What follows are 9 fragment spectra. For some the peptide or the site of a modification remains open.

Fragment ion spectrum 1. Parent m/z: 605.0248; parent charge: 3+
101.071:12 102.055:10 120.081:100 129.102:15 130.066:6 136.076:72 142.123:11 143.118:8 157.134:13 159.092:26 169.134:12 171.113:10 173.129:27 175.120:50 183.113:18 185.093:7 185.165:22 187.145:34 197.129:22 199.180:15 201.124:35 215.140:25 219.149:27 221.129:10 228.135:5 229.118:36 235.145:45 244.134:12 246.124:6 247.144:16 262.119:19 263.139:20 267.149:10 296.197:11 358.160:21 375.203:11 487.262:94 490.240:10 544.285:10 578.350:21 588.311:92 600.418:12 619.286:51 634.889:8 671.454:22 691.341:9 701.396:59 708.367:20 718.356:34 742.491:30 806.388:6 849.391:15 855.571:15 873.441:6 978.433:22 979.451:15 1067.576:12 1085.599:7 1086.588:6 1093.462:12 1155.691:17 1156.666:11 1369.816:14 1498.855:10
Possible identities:
  LTVETLGGDALAAALLKR with an M+1 precursor (high, 99%)
Protein: rRNA biogenesis protein, putative (TB927.1.1370, Q4GZ82); Observed mass: 1812.053 Da (M+1 peak)
Annotation: Imm-E (102.06) | y1 (175.12) | a2 (187.15) | b2-H2O (197.13) | b2 (215.14) | LGG internal (228.14) | b3-H2O (296.20) | y12^2 (578.35) | y5 (600.42) | y13^2 (634.89) | y6 (671.45) | y7 (742.49) | y8 (855.57) | y12 (1155.69) | y14 (1369.82) | y15 (1498.86)

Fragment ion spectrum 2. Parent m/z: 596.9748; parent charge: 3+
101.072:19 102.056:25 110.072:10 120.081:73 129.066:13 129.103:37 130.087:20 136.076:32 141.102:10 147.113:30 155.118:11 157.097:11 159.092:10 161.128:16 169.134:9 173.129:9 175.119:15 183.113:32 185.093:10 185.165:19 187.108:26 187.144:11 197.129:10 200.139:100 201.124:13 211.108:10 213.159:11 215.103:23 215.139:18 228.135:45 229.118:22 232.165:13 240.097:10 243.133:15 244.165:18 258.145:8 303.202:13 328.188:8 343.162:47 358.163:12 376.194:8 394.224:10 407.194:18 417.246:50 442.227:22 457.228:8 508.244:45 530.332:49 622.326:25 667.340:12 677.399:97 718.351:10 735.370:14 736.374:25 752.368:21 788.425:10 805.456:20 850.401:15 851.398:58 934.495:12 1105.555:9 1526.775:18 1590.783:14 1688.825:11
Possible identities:
  VPSTLMQFLM(+15.99)HNQPK with an M+2 precursor (low, 45%)
Observed mass: 1787.903 Da (M+2 peak)
Annotation: Imm-Q (101.07) | Imm-H (110.07) | Imm-F (120.08) | y1-H2O (129.10) | y1-NH3 (130.09) | y1 (147.11) | a2 (169.13) | b2 (197.13) | y2 (244.17) | y7^2 (442.23) | y13-CH4SO (1526.78) | y13 (1590.78)

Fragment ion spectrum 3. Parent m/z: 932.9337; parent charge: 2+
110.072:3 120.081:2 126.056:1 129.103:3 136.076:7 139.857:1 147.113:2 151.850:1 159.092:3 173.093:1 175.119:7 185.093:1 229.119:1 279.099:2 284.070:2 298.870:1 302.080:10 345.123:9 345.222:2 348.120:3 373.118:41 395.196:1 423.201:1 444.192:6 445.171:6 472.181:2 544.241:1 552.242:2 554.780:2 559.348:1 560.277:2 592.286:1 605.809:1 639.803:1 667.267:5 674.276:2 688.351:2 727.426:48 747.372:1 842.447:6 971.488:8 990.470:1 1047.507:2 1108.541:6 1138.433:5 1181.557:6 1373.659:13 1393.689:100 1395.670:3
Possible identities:
  C(+39.99)TGAVPSTHEDPWVVAR (medium, 70%)
Observed mass: 1863.853 Da
Annotation: Imm-H (110.07) | Imm-W (159.09) | y1 (175.12) | PS internal (185.09) | b3-H2O (284.07) | b3 (302.08) | a4 (345.12) | y3 (345.22) | b4 (373.12) | a5 (444.19) | b5 (472.18) | PSTHE internal (552.24) | y9^2 (554.78) | y11-H2O^2 (639.80) | PSTHED internal (667.27) | y12-H2O^2 (688.35) | y6 (727.43) | y7 (842.45) | y8 (971.49) | y9 (1108.54) | b11 (1138.43) | y12 (1393.69)

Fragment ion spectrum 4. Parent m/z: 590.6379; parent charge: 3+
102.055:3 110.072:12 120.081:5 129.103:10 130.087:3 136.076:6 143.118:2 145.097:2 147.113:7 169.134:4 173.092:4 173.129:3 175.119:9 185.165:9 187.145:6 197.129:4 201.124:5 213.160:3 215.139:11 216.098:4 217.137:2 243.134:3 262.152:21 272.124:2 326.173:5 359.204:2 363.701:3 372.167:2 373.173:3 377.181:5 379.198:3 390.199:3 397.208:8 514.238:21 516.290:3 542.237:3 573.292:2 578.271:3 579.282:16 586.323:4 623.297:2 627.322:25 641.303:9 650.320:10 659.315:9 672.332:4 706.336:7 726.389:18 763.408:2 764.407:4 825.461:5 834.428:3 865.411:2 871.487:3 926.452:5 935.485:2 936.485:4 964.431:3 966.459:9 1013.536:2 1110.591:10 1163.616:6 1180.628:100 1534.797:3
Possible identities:
  FSHTSVPSTVVIHDSR with an M+1 precursor (high, 99%)
Protein: Uncharacterized protein (Tb09.211.0290, Q38ED2); Observed mass: 1768.892 Da (M+1 peak)
Annotation: Imm-H (110.07) | Imm-F (120.08) | y1 (175.12) | y2 (262.15) | y6^2 (363.70) | b3 (372.17) | y3 (377.18) | y4 (514.24) | b5-H2O (542.24) | y5 (627.32) | b6-H2O (641.30) | b6 (659.32) | y6 (726.39) | y7 (825.46) | y9 (1013.54) | y10 (1110.59) | y14 (1534.80)

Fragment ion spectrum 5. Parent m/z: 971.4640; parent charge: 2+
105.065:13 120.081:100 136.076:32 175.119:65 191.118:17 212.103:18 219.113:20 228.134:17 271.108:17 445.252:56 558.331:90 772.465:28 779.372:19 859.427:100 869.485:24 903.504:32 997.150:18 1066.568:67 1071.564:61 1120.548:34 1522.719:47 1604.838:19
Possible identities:
  FASNPNDEYMTIIGNVR with an M+1 precursor (fairly high, 85%)
  FASNPN(+0.98)DEYMTIIGNVR (very low, 5%)
Protein: Uncharacterized protein (Tb06.5F5.940, Q583L9); Observed mass: 1940.913 Da (M+1 peak)
Annotation, taking the likeliest candidate: Imm-F (120.08) | Imm-Y (136.08) | y1 (175.12) | a2 (191.12) | NP internal (212.10) | b2 (219.11) | y4 (445.25) | y5 (558.33) | y7 (772.47) | y8 (903.50) | y9 (1066.57)

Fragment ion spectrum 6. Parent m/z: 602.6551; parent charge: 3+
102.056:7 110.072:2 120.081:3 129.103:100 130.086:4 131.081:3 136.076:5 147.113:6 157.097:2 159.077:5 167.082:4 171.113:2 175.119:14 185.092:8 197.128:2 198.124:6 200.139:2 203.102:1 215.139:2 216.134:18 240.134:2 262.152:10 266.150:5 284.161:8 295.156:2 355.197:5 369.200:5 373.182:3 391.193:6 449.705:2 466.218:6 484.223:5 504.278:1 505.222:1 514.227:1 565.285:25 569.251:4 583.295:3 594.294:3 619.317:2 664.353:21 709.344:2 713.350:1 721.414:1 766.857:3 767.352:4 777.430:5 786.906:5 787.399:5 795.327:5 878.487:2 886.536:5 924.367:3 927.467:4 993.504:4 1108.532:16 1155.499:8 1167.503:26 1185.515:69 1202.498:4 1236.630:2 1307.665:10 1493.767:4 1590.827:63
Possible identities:
  SKPSVAKDDTLVVN(-17.03)GHR (medium, 75%)
Observed mass: 1804.943 Da
Annotation: Imm-H (110.07) | b3^2 (157.10) | y1 (175.12) | b2-H2O (198.12) | b2 (216.13) | PSV-H2O internal (266.15) | PSV internal (284.16) | y2-NH3 (295.16) | PSVA internal (355.20) | y3 (369.20) | y4 (466.22) | y5 (565.29) | y6 (664.35) | y7 (777.43) | y15-H2O^2 (786.91) | y15-NH3^2 (787.40) | y8 (878.49) | y9 (993.50) | y10 (1108.53) | y11 (1236.63) | y12 (1307.67) | y14 (1493.77) | y15 (1590.83)

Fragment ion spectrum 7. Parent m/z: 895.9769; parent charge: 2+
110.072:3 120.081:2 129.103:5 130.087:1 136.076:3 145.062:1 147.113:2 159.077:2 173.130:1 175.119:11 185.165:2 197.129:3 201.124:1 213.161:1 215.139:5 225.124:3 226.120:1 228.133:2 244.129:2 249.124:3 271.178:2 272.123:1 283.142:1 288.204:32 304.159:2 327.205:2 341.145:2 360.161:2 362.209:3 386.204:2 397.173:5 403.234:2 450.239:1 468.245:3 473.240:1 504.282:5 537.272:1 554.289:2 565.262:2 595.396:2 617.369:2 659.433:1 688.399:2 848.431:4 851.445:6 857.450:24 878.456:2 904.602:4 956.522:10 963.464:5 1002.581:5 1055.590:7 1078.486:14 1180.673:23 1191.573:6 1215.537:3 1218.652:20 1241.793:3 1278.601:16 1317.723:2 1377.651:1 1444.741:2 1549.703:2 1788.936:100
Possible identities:
  SALNSVYVVPLNQETR with an M+1 precursor (high, 99%)
Protein: Uncharacterized protein (Tb10.70.4960, Q38BX5); Observed mass: 1789.939 Da (M+1 peak)
Annotation: Imm-Y (136.08) | b2 (159.08) | y1 (175.12) | VYV internal (362.21) | b4 (386.20) | b5 (473.24) | b6-H2O (554.29) | y7 (857.45) | y8 (956.52) | y9 (1055.59) | y10 (1218.65) | y11 (1317.72)

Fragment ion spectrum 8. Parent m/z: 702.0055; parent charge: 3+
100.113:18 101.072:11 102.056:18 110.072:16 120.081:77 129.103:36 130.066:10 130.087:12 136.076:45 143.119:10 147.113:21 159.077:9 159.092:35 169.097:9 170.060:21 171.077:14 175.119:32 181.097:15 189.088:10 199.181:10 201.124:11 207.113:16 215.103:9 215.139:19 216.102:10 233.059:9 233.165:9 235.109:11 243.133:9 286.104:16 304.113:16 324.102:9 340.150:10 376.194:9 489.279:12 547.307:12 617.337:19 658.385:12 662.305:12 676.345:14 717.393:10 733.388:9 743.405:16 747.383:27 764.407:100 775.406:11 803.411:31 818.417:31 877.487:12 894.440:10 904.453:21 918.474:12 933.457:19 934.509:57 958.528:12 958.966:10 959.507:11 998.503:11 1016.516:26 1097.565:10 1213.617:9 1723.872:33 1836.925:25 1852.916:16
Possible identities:
  WEEM(+15.99)RPELPTAAELQMR with an M+1 precursor (fairly high, 95%)
Protein: Phosphatidylinositol 4-phosphate 5-kinase (Tb07.21H15.560, Q57XR1); Observed mass: 2102.995 Da (M+1 peak)
Annotation: Imm-Q (101.07) | Imm-E (102.06) | Imm-W (159.09) | y1 (175.12) | y4 (547.31) | y5 (676.35) | y6 (747.38) | y7 (818.42) | y15^2 (894.44) | y16^2 (958.97) | y9-H2O (998.50) | y9 (1016.52) | y15-CH4SO (1723.87) | y16-CH4SO (1852.92)

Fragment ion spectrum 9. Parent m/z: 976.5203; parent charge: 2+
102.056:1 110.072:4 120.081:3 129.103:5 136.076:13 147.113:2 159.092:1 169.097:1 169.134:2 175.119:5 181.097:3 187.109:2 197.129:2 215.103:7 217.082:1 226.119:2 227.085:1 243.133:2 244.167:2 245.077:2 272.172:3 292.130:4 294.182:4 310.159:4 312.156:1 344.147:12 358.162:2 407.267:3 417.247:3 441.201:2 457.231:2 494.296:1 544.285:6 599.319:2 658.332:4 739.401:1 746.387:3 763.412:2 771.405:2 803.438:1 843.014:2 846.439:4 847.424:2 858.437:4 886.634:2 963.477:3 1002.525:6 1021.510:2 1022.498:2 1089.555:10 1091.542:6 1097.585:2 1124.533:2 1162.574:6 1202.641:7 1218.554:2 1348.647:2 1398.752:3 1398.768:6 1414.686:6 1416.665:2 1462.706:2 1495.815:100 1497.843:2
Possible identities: no reliable match
Observed mass: 1951.026 Da

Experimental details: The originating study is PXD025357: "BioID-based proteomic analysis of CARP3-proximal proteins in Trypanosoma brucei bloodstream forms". Organism of origin: Trypanosoma brucei. Digested with trypsin. Spectrometer: Q Exactive. Where isotope peaks gave a fragment's charge, it was converted to its singly charged m/z.